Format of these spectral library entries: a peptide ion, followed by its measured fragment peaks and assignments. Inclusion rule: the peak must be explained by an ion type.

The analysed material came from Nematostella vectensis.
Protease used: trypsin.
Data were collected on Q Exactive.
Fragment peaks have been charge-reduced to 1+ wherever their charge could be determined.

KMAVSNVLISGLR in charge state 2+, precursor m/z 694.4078
101.108 4 <a1>
104.053 4 <imm(M)>
175.119 8 <y1>
260.143 5 <b2>
331.180 4 <b3>
430.249 6 <b4>
432.254 7 <y4>
545.341 6 <y5>
614.303 3 <b6-NH3>
658.425 18 <y6>
757.492 6 <y7>
871.531 8 <y8>
958.570 46 <y9>
1057.631 18 <y10>
1128.677 46 <y11>
1259.712 30 <y12>
1387.812 100 <p>
How sure: secure

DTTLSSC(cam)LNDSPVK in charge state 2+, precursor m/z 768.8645
129.102 30 <y1-H2O>
130.086 4 <y1-NH3>
147.113 15 <y1>
185.091 3 <int SP>
187.144 21 <int TL-CO>
189.086 7 <a2>
199.071 16 <b2-H2O>
215.139 21 <int TL>
217.083 5 <b2>
300.118 79 <b3-H2O>
318.130 15 <b3>
343.233 20 <y3>
413.205 20 <b4-H2O>
430.267 21 <y4>
545.293 4 <y5>
651.820 7 <y12-H2O++>
659.337 14 <y6>
772.410 8 <y7>
932.451 22 <y8>
1019.482 42 <y9>
1088.507 4 <y10-H2O>
1106.513 100 <y10>
1219.594 16 <y11>
How sure: secure

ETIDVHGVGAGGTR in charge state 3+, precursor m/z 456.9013
101.071 13 <int GA-CO>
102.055 2 <a1>
110.072 35 <imm(H)>
129.066 9 <int GA>
175.119 13 <y1>
195.088 7 <int HG>
203.103 6 <a2>
213.087 11 <b2-H2O>
229.117 3 <int ID>
237.135 9 <int VH>
294.156 3 <int VHG>
316.162 2 <y3-NH3>
333.187 5 <y3>
352.161 15 <int DVH>
390.209 35 <y4>
409.182 10 <int DVHG>
441.199 7 <b4-H2O>
461.244 10 <y5>
518.268 48 <y6>
617.335 9 <y7>
620.323 3 <y13++>
674.356 60 <y8>
811.417 100 <y9>
890.430 7 <b9-H2O>
1025.510 53 <y11>
1138.593 25 <y12>
How sure: secure

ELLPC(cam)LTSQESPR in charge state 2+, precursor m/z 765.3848
133.043 1 <imm(C(cam))>
175.119 2 <y1>
215.139 12 <a2>
225.123 3 <b2-H2O>
230.095 3 <int PC(cam)-CO>
243.134 22 <b2>
258.090 10 <int PC(cam)>
272.172 2 <y2>
338.207 1 <b3-H2O>
356.218 1 <b3>
359.202 3 <y3>
371.174 4 <int LPC(cam)>
472.222 2 <int PC(cam)LT>
488.245 2 <y4>
578.776 3 <y10-H2O++>
616.303 1 <y5>
703.335 6 <y6>
804.383 13 <y7>
917.467 10 <y8>
1077.497 8 <y9>
1174.551 100 <y10>
1287.638 8 <y11>
How sure: secure